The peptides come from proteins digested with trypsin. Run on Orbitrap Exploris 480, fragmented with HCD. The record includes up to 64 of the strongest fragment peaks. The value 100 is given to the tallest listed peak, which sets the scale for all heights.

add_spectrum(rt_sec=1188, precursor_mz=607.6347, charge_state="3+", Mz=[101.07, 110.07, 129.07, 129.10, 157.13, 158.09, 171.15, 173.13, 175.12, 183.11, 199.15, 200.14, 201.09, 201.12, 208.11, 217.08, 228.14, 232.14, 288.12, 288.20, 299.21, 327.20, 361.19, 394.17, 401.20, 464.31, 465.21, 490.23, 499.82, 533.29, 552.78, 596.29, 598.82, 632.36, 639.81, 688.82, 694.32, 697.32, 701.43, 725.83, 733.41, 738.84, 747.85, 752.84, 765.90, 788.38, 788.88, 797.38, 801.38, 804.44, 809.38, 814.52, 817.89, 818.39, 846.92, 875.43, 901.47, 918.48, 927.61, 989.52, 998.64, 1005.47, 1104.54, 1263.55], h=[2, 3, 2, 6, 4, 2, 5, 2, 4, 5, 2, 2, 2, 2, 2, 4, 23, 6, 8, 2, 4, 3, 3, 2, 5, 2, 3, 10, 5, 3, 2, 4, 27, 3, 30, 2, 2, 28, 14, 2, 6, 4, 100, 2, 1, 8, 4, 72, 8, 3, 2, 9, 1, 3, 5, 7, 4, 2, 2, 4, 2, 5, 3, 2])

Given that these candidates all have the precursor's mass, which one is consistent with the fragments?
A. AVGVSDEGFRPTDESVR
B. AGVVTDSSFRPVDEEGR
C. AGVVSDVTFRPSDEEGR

AGVVTDSSFRPVDEEGR (B). Ion types: b and y; matched: 6 for A, 16 for B and 11 for C.

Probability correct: 99%
Labelled peaks:
ion	m/z
y13(2+)	747.85
y14(2+)	797.38
y11(2+)	639.81
y12(2+)	697.32
b3	228.14
y4	490.23
y7	801.38
y16(2+)	875.43
y2	232.14
y15(2+)	846.92
internal VT-H2O	183.11
internal VV-CO	171.15
y1	175.12
a4	299.21
y13-H2O(2+)	738.84
y10(2+)	596.29
y14-NH3(2+)	788.88
y3	361.19
b4	327.20
internal VT	201.12
a3	200.14
b2	129.07
internal VV	199.15
y9(2+)	552.78
internal VT-CO	173.13
y1-NH3	158.09
a2	101.07
y12-NH3(2+)	688.82
Apparently also in the isolation window: SEALIGKEVLR (2+, m/z 607.86): b2 217.08, b3 288.12, y2 288.20, b4 401.20, y6 701.43, y7 814.52, y8 927.61, y9 998.64